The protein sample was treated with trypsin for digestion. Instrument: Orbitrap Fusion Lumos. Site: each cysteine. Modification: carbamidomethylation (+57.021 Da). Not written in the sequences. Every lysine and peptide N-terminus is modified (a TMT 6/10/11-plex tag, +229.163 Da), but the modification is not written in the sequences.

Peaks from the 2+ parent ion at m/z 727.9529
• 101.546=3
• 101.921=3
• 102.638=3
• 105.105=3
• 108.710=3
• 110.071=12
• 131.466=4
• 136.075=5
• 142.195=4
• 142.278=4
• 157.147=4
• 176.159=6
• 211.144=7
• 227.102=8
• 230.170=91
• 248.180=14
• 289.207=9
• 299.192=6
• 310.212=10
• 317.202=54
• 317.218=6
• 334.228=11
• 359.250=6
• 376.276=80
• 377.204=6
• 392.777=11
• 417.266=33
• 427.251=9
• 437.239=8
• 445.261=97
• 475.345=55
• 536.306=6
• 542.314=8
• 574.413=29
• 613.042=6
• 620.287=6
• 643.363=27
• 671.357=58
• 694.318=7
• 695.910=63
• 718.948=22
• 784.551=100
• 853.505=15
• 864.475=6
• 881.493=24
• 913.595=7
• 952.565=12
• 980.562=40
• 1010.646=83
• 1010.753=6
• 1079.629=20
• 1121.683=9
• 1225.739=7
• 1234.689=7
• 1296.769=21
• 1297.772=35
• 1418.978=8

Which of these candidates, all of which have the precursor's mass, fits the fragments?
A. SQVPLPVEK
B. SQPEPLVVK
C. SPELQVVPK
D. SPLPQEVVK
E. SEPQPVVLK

B, SQPEPLVVK.

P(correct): 0.99
Ion assignments:
internal PL 211.144
internal PE 227.102
cleaved tag 230.170
a1 289.207
internal PLV 310.212
b1 317.202
y1-NH3 359.250
y1 376.276
y5(2+) 392.777
a2 417.266
b2-H2O 427.251
internal PEPL 437.239
b2 445.261
y2 475.345
internal PEPLV 536.306
b3 542.314
y3 574.413
a4 643.363
b4 671.357
parent-H2O(2+) 718.948
y5 784.551
b6 881.493
y6 913.595
a7 952.565
b7 980.562
y7 1010.646
b8 1079.629
y8-NH3 1121.683